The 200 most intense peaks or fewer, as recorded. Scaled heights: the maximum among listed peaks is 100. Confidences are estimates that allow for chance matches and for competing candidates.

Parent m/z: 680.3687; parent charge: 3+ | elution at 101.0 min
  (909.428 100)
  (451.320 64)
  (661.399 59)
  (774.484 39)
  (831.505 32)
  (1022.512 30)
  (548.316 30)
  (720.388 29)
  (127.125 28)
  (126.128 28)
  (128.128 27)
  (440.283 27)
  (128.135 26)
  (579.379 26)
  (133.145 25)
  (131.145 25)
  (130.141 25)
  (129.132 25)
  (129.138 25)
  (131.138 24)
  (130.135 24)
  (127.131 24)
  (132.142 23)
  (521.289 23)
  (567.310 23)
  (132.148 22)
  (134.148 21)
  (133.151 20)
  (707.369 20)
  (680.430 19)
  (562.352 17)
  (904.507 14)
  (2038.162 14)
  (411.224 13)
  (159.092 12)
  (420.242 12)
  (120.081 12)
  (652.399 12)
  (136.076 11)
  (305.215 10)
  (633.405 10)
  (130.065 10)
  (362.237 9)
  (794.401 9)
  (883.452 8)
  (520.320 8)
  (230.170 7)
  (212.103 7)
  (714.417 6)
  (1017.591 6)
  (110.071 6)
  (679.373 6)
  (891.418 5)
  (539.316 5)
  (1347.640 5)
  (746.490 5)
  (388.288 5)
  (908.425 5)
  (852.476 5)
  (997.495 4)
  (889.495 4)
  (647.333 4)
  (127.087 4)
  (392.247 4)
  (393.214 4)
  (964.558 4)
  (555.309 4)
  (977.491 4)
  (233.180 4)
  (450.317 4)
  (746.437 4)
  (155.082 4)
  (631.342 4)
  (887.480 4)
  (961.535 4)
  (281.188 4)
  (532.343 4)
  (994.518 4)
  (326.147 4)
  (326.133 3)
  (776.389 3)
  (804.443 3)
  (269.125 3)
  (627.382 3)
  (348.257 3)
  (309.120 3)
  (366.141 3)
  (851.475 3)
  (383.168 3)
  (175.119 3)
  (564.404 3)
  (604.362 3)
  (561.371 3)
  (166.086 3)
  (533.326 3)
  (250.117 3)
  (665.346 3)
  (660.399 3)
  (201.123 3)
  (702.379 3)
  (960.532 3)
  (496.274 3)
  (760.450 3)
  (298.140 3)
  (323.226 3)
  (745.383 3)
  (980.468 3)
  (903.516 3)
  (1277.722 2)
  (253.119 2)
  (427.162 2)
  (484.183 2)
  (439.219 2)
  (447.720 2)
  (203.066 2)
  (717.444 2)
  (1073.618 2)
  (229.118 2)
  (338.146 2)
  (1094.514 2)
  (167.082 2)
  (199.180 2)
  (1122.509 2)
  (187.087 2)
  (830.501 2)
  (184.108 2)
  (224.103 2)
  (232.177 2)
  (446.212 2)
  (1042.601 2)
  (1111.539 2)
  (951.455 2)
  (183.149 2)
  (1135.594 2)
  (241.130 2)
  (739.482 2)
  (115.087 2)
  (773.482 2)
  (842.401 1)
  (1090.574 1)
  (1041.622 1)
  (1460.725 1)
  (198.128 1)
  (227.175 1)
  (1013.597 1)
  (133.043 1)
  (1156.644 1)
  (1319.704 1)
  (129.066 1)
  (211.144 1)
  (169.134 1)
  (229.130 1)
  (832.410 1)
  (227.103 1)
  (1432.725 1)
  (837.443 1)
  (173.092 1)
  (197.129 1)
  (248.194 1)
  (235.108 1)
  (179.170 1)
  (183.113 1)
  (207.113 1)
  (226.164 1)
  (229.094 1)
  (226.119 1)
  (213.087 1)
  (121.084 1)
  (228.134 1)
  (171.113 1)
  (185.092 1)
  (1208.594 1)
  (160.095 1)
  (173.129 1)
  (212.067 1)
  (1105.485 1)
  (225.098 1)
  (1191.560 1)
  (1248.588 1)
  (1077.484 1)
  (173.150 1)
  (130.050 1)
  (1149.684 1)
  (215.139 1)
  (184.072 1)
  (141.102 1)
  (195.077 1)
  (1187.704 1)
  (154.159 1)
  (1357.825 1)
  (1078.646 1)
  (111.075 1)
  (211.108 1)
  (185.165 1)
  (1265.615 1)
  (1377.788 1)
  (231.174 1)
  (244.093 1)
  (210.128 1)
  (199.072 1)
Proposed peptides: {"[TMTpro]-SEWSDLLN[Ammonia-loss]DLQK[TMTpro]": "favoured"}
Fragment assignments:
909.428  b5
451.320  y1
1022.512  b6
127.125  reporter ion
126.128  reporter ion
128.128  reporter ion
128.135  reporter ion
579.379  y2
133.145  reporter ion
131.145  reporter ion
130.141  reporter ion
129.132  reporter ion
129.138  reporter ion
131.138  reporter ion
130.135  reporter ion
127.131  reporter ion
132.142  reporter ion
521.289  b2
132.148  reporter ion
134.148  reporter ion
133.151  reporter ion
707.369  b3
562.352  y2-NH3
904.507  y5
159.092  immonium W
305.215  whole tag
794.401  b4
1017.591  y6
891.418  b5-H2O
1347.640  b9
392.247  b1
887.480  y5-NH3
994.518  a6
326.133  internal-LN[Ammonia-loss]D
776.389  b4-H2O
561.371  y2-H2O
439.219  internal-DLLN[Ammonia-loss]
1135.594  b7
1460.725  b10
1432.725  a10
226.164  y1++
160.095  immonium W M+1

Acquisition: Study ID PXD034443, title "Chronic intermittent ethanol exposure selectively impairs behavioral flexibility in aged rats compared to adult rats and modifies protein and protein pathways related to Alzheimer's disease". organism=Rattus norvegicus. Conditions of this sample: material: hippocampus; time: young adult (8 weeks old at start); tmt mix: ethanol gavage and water gavage rats; fraction: 4. Proteins were subjected to digestion with trypsin. Measurements were performed with Q Exactive HF as the instrument.